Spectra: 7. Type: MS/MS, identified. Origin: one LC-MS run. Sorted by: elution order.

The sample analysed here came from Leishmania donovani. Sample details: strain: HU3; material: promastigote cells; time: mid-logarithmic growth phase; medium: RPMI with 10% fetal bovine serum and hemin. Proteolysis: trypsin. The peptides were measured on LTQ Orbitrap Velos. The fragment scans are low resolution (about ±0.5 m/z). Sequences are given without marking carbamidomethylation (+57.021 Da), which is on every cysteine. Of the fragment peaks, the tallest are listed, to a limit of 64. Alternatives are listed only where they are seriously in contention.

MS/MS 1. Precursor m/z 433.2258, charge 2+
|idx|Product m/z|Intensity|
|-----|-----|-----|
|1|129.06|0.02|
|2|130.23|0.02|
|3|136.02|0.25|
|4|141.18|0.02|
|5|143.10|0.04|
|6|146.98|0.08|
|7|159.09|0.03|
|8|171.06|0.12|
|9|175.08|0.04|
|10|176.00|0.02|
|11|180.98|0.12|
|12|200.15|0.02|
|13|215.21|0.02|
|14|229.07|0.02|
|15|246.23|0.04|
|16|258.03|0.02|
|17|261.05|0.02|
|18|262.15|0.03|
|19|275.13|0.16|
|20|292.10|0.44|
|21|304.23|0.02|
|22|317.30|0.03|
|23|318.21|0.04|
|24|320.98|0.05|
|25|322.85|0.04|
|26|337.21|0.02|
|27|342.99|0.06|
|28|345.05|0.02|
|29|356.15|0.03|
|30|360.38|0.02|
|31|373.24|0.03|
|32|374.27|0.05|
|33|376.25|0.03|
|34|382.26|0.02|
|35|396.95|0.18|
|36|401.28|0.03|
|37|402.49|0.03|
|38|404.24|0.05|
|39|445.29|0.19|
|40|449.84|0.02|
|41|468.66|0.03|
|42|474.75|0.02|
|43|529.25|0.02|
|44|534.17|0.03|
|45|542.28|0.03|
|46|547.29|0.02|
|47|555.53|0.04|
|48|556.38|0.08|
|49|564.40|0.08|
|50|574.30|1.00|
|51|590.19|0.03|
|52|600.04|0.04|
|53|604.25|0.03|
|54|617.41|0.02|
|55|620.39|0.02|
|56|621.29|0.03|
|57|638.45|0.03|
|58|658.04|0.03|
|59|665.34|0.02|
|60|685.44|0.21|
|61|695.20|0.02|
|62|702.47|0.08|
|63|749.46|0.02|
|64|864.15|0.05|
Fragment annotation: 146.98 is y1, 246.23 is y2, 275.13 is b2-NH3, 292.10 is b2, 374.27 is y3, 404.24 is b3-NH3, 445.29 is y4, 556.38 is y5-H2O, 574.30 is y5, 620.39 is b5, 685.44 is y6-NH3, 702.47 is y6
Leading candidate: YQEAQVK (confident, 99%)
Precursor error: +3.4 ppm; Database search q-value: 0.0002; Organism: Leishmania donovani

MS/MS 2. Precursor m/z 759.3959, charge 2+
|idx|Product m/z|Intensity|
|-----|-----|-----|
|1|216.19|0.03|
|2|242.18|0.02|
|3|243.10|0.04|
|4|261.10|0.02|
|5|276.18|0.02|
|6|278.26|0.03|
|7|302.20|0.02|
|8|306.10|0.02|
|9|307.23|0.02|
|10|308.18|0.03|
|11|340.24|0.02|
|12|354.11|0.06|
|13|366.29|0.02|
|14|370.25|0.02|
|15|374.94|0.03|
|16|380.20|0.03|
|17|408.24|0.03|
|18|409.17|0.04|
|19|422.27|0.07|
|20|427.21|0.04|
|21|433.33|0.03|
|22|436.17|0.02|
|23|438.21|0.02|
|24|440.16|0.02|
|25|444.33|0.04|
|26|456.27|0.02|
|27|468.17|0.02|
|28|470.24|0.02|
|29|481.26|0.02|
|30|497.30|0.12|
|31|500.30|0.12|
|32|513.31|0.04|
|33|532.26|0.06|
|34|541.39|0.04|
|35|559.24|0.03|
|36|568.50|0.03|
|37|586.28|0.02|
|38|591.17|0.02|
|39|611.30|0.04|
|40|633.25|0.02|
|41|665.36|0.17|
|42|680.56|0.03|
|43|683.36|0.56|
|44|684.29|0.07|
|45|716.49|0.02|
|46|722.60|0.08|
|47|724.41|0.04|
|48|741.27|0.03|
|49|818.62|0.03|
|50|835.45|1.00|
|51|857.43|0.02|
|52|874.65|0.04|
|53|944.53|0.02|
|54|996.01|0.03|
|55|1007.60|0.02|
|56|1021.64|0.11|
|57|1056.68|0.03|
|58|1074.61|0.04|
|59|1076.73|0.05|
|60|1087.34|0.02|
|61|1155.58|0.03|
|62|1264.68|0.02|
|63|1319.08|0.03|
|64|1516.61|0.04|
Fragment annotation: 307.23 is b3-H2O, 308.18 is b3-NH3, 444.33 is y4-H2O, 497.30 is b5, 568.50 is b6, 665.36 is b7-H2O, 683.36 is b7, 684.29 is b7 M+1, 818.62 is y7-NH3, 835.45 is y7, 1021.64 is y9, 1056.68 is b10, 1155.58 is b11, 1264.68 is y12
Leading candidate: RPAGDADPYLVTSR (probable, 90%)
Precursor error: +9.1 ppm; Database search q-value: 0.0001

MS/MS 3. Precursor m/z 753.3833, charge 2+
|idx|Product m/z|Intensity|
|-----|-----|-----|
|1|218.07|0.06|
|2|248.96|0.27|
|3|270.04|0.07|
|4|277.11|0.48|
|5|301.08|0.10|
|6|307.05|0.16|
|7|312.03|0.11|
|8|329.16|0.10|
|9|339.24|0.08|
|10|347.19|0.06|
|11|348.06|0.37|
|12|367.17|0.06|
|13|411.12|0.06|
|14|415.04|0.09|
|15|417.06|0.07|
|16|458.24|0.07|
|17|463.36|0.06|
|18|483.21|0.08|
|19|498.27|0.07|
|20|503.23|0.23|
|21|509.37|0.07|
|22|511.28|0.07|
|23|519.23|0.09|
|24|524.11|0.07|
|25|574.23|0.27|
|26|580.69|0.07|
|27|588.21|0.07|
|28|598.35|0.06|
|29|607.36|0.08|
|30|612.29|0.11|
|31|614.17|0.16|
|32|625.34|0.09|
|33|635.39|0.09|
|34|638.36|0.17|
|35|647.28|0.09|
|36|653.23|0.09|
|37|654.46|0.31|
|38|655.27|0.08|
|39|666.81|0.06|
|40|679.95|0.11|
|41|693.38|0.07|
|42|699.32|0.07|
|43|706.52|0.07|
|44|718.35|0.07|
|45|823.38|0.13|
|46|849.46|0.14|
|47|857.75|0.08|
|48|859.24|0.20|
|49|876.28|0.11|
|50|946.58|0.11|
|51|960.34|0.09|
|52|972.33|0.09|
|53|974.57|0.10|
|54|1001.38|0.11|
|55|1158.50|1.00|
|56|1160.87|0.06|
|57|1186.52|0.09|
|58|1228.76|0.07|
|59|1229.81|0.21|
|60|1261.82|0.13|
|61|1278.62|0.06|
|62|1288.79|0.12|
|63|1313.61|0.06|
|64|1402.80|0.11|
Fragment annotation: 218.07 is y2, 248.96 is a2, 277.11 is b2, 329.16 is y3-H2O, 347.19 is y3, 348.06 is b3, 417.06 is a4, 458.24 is y4-NH3, 574.23 is y5, 647.28 is b6, 859.24 is y8, 974.57 is y9, 1158.50 is y11, 1288.79 is b12
Leading candidate: YLAPSDDAVVQEAK (confident, 99%)
Precursor error: +7.4 ppm; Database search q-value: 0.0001

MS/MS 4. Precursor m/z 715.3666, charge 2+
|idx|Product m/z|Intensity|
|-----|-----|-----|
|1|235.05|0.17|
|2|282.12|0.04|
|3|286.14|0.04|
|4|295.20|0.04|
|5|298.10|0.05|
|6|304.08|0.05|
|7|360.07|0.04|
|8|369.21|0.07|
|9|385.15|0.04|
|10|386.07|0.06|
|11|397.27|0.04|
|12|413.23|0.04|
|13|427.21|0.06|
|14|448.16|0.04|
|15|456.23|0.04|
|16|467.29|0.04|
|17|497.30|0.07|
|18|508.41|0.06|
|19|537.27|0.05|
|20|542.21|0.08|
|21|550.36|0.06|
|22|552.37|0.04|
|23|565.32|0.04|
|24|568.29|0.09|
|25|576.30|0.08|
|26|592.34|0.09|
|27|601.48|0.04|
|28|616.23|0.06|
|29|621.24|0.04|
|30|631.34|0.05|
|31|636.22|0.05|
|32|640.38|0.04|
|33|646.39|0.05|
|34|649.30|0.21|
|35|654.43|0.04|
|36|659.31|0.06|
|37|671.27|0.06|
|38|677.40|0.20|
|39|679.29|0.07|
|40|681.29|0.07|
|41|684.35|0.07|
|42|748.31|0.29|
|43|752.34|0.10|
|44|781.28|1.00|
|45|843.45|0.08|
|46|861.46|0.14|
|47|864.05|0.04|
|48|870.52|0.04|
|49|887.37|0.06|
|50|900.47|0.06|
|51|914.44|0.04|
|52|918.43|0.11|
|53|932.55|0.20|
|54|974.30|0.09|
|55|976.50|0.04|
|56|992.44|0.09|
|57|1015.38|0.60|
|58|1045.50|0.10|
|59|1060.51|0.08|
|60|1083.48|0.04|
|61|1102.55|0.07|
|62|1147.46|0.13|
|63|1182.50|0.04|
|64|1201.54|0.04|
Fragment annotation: 397.27 is b4-H2O, 537.27 is y5, 631.34 is b6-H2O, 649.30 is b6, 684.35 is y6, 781.28 is y7, 900.47 is y8-H2O, 918.43 is y8, 976.50 is b9-H2O, 1015.38 is y9, 1102.55 is y10, 1182.50 is b11, 1201.54 is y11
Leading candidate: LDVSPHPFTGMTK (confident, 99%)
Precursor error: +8.0 ppm; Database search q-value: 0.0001

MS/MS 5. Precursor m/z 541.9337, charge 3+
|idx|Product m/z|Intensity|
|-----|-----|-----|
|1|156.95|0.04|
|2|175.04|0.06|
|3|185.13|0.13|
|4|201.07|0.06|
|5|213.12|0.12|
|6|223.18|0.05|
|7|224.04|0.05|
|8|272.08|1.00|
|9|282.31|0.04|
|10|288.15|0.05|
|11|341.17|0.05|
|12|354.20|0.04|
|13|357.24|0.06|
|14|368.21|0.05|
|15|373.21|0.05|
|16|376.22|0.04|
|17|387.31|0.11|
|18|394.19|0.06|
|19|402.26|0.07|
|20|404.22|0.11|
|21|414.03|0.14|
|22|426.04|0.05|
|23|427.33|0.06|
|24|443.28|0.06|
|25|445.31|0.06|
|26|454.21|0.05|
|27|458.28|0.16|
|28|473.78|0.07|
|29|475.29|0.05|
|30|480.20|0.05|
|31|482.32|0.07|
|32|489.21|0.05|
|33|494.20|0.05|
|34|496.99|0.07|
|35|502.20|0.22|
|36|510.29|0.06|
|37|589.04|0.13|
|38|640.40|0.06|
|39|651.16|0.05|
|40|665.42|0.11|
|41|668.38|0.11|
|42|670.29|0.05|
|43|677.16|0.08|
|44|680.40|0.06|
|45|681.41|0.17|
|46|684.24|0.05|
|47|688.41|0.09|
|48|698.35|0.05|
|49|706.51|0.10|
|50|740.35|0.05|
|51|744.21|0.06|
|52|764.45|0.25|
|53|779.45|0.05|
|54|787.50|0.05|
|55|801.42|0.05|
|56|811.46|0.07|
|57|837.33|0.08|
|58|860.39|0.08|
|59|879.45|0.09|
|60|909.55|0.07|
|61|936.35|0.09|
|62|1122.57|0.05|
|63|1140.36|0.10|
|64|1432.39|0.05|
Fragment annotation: 175.04 is y1, 185.13 is a2, 213.12 is b2, 272.08 is y2, 373.21 is y6(2+), 387.31 is y3, 480.20 is y8(2+), 502.20 is y4, 665.42 is b6, 670.29 is y5-H2O, 688.41 is y5, 706.51 is y12(2+), 764.45 is b7, 860.39 is y7, 879.45 is b8, 936.35 is b9, 1122.57 is b10
Leading candidate: LVDTHVVDGWDDPR (confident, 99%)
Precursor error: +6.4 ppm; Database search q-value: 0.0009

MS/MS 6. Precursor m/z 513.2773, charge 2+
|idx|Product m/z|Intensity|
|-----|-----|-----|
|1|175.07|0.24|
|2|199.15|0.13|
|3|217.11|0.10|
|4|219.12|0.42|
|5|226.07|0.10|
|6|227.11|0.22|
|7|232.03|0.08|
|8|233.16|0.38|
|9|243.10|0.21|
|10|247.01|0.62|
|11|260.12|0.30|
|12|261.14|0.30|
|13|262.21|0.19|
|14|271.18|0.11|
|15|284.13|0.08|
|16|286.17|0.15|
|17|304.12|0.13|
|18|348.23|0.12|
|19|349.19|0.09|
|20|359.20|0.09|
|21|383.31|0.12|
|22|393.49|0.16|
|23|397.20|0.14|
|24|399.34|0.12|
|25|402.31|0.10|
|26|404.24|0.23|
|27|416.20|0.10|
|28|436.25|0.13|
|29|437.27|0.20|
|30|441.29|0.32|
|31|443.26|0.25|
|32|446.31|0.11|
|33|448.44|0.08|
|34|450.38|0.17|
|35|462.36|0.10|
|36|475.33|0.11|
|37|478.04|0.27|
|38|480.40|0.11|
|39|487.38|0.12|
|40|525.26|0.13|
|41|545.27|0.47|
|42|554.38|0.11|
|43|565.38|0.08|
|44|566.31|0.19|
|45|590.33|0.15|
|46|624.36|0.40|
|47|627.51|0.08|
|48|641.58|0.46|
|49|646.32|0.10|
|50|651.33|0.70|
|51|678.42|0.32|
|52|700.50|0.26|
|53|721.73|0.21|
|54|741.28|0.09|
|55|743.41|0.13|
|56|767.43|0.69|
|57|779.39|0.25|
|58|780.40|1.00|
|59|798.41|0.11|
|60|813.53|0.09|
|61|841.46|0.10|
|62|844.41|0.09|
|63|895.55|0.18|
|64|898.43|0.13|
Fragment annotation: 175.07 is y1, 219.12 is a2, 247.01 is b2, 271.18 is y2-H2O, 348.23 is b3, 436.25 is y3, 443.26 is b4-H2O, 565.38 is y4, 590.33 is b5, 678.42 is y5, 779.39 is y6
Leading candidate: FVTLEFNR (probable, 90%)
Precursor error: +5.7 ppm; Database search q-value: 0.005; Organism: Leishmania donovani

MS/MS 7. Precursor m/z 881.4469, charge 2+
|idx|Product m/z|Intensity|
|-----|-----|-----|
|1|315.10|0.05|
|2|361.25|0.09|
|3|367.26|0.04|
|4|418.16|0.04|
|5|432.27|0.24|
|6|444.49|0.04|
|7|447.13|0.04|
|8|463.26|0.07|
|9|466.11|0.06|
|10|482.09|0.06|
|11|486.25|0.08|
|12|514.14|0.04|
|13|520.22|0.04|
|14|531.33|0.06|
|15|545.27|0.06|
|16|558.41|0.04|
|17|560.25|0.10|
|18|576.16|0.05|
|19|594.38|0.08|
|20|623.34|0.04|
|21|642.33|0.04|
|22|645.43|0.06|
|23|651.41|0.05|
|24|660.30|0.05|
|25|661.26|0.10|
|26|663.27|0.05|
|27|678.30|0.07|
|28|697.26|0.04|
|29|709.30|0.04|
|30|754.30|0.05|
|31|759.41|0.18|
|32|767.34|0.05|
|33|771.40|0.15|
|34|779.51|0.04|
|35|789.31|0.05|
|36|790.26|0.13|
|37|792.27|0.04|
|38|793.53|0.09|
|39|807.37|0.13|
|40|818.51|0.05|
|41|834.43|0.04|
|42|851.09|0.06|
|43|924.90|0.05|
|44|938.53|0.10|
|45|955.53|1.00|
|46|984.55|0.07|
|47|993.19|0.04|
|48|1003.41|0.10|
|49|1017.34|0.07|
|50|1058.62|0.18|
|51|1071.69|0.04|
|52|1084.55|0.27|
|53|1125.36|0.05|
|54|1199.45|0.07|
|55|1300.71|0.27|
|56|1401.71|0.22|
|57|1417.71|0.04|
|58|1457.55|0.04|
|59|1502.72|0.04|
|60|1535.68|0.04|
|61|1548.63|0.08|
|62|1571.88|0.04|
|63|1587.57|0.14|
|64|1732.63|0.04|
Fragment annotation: 361.25 is b3, 432.27 is y4, 531.33 is y5, 545.27 is b5-H2O, 645.43 is y6, 660.30 is b6-H2O, 661.26 is b6-NH3, 678.30 is b6, 759.41 is y7, 789.31 is b7-H2O, 790.26 is b7-NH3, 807.37 is b7, 938.53 is y9-NH3, 955.53 is y9, 1003.41 is b9, 1084.55 is y10, 1199.45 is y11, 1300.71 is y12, 1401.71 is y13, 1417.71 is b13, 1548.63 is y14, 1587.57 is b15
Leading candidate: NVFTTDEPVNNVSGLR (confident, 99%)
Precursor error: +5.6 ppm; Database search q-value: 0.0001